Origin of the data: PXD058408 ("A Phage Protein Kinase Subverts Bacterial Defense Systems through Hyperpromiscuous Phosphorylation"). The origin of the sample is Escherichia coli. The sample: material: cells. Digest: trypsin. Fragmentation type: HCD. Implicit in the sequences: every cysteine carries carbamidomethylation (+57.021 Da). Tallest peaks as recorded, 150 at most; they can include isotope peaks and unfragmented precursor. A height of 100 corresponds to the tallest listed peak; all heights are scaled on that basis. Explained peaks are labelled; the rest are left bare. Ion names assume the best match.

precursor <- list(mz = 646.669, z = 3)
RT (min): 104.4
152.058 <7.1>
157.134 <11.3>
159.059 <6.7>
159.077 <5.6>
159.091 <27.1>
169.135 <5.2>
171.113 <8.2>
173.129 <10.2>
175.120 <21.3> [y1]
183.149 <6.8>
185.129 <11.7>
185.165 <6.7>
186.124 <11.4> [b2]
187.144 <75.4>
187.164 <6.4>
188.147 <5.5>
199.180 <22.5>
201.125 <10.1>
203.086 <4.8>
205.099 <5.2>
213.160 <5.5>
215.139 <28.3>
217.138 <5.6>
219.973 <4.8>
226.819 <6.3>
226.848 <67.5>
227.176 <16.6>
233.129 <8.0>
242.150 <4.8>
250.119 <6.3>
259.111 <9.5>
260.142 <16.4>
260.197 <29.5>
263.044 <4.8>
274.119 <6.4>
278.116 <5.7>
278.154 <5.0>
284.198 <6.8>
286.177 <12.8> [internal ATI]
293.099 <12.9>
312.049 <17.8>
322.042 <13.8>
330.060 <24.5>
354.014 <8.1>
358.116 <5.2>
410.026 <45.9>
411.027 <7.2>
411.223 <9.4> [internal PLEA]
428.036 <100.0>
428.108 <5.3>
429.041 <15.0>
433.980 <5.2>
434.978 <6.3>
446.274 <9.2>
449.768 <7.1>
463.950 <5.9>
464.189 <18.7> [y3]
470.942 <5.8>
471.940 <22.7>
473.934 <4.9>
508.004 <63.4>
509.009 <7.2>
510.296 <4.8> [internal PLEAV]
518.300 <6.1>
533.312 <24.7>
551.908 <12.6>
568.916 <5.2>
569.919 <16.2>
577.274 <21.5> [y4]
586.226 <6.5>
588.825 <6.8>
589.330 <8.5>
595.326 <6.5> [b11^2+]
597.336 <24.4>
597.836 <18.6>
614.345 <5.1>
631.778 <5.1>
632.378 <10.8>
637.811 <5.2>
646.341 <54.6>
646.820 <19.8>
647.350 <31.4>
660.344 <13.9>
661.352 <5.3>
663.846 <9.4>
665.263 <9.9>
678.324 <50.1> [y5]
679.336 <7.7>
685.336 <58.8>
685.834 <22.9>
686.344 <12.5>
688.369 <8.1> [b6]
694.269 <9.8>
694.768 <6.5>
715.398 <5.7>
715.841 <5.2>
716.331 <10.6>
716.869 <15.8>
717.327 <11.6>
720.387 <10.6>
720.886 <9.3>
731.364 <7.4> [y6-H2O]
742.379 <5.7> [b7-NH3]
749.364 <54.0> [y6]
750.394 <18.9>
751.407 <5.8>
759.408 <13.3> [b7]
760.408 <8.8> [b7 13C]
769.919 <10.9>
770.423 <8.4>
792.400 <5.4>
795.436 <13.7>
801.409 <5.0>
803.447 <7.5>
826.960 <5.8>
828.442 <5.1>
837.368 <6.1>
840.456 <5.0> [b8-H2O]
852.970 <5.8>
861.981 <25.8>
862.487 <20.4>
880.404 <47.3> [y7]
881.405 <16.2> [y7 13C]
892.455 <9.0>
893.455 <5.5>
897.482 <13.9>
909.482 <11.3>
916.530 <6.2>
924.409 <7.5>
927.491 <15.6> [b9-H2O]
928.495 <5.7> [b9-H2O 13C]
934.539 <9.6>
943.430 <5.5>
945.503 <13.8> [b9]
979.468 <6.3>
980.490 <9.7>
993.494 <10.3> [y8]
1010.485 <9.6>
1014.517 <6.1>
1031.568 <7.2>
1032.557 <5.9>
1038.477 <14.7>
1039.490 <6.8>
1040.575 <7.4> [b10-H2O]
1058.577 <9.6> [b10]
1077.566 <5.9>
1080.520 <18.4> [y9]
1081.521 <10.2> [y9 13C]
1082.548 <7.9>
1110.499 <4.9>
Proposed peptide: GKYPLEAVSIMATICER, probability 0.99
Mods: only the fixed ones; Elemental formula: C84H140N22O26S2; Monoisotopic mass: 1936.9751 Da; Share of listed intensity explained: 20%; Backbone bonds with an ion: 11 of 16; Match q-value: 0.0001; Protein's organism: Escherichia coli; Neutral mass: 1936.985 Da; Stretches of unproven order: G1-K2, Y3-E6, C15-E16